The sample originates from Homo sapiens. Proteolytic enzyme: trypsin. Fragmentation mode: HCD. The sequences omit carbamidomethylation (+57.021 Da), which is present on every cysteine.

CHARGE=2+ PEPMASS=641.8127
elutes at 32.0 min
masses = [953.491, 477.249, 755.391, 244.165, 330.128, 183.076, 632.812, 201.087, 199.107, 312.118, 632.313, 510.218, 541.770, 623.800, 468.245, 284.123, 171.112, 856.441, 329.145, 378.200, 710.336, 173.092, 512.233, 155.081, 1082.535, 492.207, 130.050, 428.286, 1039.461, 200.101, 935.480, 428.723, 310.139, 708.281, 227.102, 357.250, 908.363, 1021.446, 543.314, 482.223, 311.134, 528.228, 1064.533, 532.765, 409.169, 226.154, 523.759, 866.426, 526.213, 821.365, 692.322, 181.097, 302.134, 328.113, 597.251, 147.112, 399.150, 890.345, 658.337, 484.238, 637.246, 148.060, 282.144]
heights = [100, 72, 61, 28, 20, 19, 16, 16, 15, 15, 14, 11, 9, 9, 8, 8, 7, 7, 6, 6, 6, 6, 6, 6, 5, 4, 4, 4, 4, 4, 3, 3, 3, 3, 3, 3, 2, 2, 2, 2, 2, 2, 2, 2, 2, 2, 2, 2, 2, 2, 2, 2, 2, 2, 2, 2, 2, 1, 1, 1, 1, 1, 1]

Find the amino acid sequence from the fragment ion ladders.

The uncharged mass of the precursor at m/z 641.8127 (2+) is 1281.611 Da.

Take water plus a proton (19.018) as the start and read the y series from the C-terminus:
y1 147.112: +128.094 = K
y2 244.165: +97.053 = P
y3 357.250: +113.085 = L/I
y4 428.286: +71.036 = A
y5 543.314: +115.028 = D
y6 658.337: +115.023 = D
y7 755.391: +97.054 = P
y8 856.441: +101.050 = T
y9 953.491: +97.050 = P
y10 1082.535: +129.044 = E
The last y ion falls 200.08 short of MH+, which corresponds to a gap (could be A + E, in either order)

Here is the b series, read from the N-terminus and starting from a proton (1.007):
b2 201.087: +200.080 = a gap (could be A + E, in either order)
b3 330.128: +129.041 = E
b5 528.228: +198.100 = a gap (could be P + T, in either order)
b(n) 1039.461: +511.233 = residues not identified by this step
MH+ less water exceeds the last b ion by 225.15, corresponding to a gap (could be K + P, in either order)

These steps get as far as [200.080]EPTPDDALPK, leaving the gaps open. Each L may be isoleucine.

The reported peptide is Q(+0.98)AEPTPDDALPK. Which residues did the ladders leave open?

Q(+0.98)A accounts for the 200.080 gap (calc. 200.080).
Whole peptide: calculated 1281.609 Da, measured 1281.611.

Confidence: near certain
Fragment ions:
147.112 → y1
171.112 → int(PT-CO)
173.092 → a2
181.097 → int(PT-H2O)
183.076 → b2-H2O
199.107 → int(PT)
201.087 → b2
226.154 → y2-H2O
227.102 → int(EP)
244.165 → y2
302.134 → a3
312.118 → b3-H2O
328.113 → int(PDD)
330.128 → b3
357.250 → y3
378.200 → y7^2
399.150 → int(PDDA)
409.169 → b4-H2O
428.286 → y4
428.723 → y8^2
468.245 → y9-H2O^2
477.249 → y9^2
510.218 → b5-H2O
512.233 → int(PDDAL)
526.213 → int(PTPDD)
528.228 → b5
532.765 → y10-H2O^2
541.770 → y10^2
543.314 → y5
597.251 → int(PTPDDA)
658.337 → y6
755.391 → y7
856.441 → y8
908.363 → b9-H2O
935.480 → y9-H2O
953.491 → y9
1021.446 → b10-H2O
1039.461 → b10
1064.533 → y10-H2O
1082.535 → y10